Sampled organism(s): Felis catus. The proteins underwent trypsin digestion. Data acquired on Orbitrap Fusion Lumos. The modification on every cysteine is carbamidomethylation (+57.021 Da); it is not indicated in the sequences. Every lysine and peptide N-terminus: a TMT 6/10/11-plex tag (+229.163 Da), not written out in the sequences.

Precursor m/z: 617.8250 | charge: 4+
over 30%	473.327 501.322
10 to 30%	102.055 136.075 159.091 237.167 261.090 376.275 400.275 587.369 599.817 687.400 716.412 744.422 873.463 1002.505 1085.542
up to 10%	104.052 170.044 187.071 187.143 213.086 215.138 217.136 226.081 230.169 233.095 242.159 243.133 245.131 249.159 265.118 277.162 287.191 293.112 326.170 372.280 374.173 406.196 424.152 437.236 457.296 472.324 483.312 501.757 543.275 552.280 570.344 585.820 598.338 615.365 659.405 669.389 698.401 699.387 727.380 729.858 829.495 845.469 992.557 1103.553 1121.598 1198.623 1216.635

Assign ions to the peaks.
102.055 (imm E), 104.052 (imm M), 136.075 (imm Y), 159.091 (imm W), 187.071 (int. GE), 187.143 (int. IT-28), 215.138 (int. IT), 217.136 (int. LM-28), 230.169 (cleaved tag), 233.095 (int. ME-28), 237.167 (y2^2+), 243.133 (int. LE), 245.131 (int. LM), 261.090 (int. ME), 265.118 (int. EY-28), 287.191 (b1), 293.112 (int. EY), 372.280 (a2), 374.173 (int. LME), 376.275 (y1), 400.275 (b2), 406.196 (int. EYL), 424.152 (int. MEY), 473.327 (y2), 483.312 (b3-18), 501.322 (b3), 570.344 (y3-17), 587.369 (y3), 659.405 (a4), 669.389 (b4-18), 687.400 (b4), 698.401 (y4-18), 699.387 (y4-17), 716.412 (y4), 744.422 (b5), 829.495 (y5), 845.469 (a6), 873.463 (b6), 992.557 (y6), 1002.505 (b7), 1085.542 (b8-18), 1103.553 (b8), 1121.598 (y7), 1198.623 (b9-18), 1216.635 (b9)

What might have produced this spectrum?
#1 GITWGEETLMEYLENPK [near certain]

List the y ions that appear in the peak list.
y1, y2, y3, y4, y5, y6 and y7.

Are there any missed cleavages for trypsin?
None were missed.

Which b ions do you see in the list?
b1, b2, b3, b4, b5, b6, b7, b8 and b9.